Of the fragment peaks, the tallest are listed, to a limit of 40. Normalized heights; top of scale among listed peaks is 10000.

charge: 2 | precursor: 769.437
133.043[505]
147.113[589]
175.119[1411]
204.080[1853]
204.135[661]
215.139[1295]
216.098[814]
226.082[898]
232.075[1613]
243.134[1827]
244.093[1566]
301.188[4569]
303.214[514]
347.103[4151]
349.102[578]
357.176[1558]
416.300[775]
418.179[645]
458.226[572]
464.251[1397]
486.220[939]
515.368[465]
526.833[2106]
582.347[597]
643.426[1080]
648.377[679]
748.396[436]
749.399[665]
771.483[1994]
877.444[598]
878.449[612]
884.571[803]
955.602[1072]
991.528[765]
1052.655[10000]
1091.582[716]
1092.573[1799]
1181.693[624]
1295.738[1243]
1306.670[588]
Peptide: LENEPAIQQVLKR
P(correct): 99%
Molecular formula: C67H116N20O21
Calculated mass: 1536.8624 Da
Matched intensity: 61%
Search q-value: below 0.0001
Protein: Peroxisomal acyl-coenzyme A oxidase 2 (ACOX2, Q99424)
Protein positions: 562-574
Organism: Homo sapiens
Observed mass: 1536.859 Da
Labelled peaks:
133.043[505] [n/a]
147.113[589] [n/a]
175.119[1411] [y1]
204.080[1853] [n/a]
204.135[661] [n/a]
215.139[1295] [a2]
216.098[814] [int. EN-CO]
226.082[898] [int. EN-H2O]
232.075[1613] [n/a]
243.134[1827] [b2]
244.093[1566] [int. EN]
301.188[4569] [n/a]
303.214[514] [y2]
347.103[4151] [n/a]
349.102[578] [n/a]
357.176[1558] [b3]
416.300[775] [y3]
418.179[645] [n/a]
458.226[572] [a4]
464.251[1397] [n/a]
486.220[939] [b4]
515.368[465] [y4]
526.833[2106] [y9(2+)]
582.347[597] [y10-H2O(2+)]
643.426[1080] [y5]
648.377[679] [y11(2+)]
748.396[436] [n/a]
749.399[665] [n/a]
771.483[1994] [y6]
877.444[598] [b8-H2O]
878.449[612] [b8-H2O+i]
884.571[803] [y7]
955.602[1072] [y8]
991.528[765] [n/a]
1052.655[10000] [y9]
1091.582[716] [n/a]
1092.573[1799] [n/a]
1181.693[624] [y10]
1295.738[1243] [y11]
1306.670[588] [n/a]
Probable second peptide in the scan: C[Carbamidomethyl]ADVTLEGQVYPGK [z=2] - 147.113 y1; 204.135 y2; 232.075 b2; 301.188 y3; 347.103 b3; 464.251 y4; 748.396 y7; 1091.582 y10

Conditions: The sample originates from Homo sapiens. Conditions of this sample: material: retinal pigment epithelium, organelle-enriched fraction; clinical group: early AMD (Minnesota Grading System stage 2). Proteins were cut into peptides with trypsin. Spectra from Orbitrap Fusion Lumos.